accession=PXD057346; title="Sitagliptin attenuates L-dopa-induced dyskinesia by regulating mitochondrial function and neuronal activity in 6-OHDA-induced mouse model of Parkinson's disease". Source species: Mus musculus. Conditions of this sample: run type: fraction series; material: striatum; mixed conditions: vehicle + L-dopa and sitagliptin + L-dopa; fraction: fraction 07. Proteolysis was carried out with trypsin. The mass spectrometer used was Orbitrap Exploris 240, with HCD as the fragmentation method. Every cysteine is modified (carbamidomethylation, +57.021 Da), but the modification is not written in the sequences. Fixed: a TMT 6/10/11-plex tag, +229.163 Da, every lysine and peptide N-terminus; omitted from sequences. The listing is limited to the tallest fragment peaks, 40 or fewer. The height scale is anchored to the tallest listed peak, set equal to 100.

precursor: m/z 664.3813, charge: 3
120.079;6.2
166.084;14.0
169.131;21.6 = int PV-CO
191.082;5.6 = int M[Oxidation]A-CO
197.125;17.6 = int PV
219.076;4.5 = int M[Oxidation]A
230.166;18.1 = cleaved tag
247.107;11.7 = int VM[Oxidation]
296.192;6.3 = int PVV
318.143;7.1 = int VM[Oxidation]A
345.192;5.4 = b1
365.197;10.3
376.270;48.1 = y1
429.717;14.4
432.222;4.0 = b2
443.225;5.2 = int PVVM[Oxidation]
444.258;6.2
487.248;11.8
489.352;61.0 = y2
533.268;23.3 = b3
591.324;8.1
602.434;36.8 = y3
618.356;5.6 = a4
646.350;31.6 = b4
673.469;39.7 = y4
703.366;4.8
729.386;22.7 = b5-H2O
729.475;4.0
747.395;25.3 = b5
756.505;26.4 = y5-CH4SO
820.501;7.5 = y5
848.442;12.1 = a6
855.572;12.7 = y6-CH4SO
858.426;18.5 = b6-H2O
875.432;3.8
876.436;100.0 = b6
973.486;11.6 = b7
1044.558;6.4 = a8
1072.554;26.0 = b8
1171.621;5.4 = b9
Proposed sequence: DSTLTEPVVM[Oxidation]ALLK (confidence 0.99)
Modifications: oxidation on M10; Elemental formula: C83[13C]8H157N17[15N]2O27S; Organism: Mus musculus; Measured neutral mass: 1990.122 Da; Stretches of unproven order: none